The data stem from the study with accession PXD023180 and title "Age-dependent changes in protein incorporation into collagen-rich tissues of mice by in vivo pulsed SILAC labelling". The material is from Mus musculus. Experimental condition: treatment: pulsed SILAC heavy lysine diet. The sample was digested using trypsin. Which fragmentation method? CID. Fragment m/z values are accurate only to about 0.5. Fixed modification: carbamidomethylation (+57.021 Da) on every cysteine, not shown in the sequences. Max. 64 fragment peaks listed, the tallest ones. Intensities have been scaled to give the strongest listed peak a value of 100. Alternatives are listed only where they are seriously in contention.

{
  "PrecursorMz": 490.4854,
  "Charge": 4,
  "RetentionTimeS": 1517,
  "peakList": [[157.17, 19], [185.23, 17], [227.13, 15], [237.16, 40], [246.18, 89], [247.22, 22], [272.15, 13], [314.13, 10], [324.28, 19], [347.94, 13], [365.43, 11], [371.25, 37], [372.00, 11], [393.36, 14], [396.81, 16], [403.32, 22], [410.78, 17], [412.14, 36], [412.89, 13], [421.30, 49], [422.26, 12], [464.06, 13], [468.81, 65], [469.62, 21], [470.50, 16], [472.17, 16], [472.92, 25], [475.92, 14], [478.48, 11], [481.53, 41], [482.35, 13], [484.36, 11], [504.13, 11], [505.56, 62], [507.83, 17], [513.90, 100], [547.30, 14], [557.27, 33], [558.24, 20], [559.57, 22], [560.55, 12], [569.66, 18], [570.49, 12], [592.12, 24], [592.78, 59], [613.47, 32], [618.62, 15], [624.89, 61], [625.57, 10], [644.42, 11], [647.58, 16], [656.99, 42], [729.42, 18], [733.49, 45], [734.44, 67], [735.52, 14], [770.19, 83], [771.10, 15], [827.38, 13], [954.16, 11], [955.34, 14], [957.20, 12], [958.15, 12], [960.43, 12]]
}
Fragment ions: 272.15: y2, 371.25: y3, 557.27: y5, 347.94: y6²⁺, 505.56: y9²⁺, 613.47: y11²⁺, 656.99: y12²⁺, 481.53: y13³⁺, 770.19: y14²⁺, 513.90: y14³⁺, 624.89: y17³⁺, 185.23: b2, 421.30: b4, 324.28: b6²⁺, 734.44: b7, 475.92: b9²⁺, 504.13: b10²⁺, 157.17: a2 or y1-H2O, 422.26: b4 M+1, 735.52: b7 M+1
Likeliest peptide: SPVHPESSEGEEHSVVPR - confident, 99%
Mods: none; Molecular formula: C82H127N25O31; Calculated monoisotopic mass: 1957.9130 Da; Precursor mass error: -0.2 ppm; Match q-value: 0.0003; Protein: Filaggrin-2 (Flg2, Q2VIS4); Position in protein: 968-985; Protein's organism: Mus musculus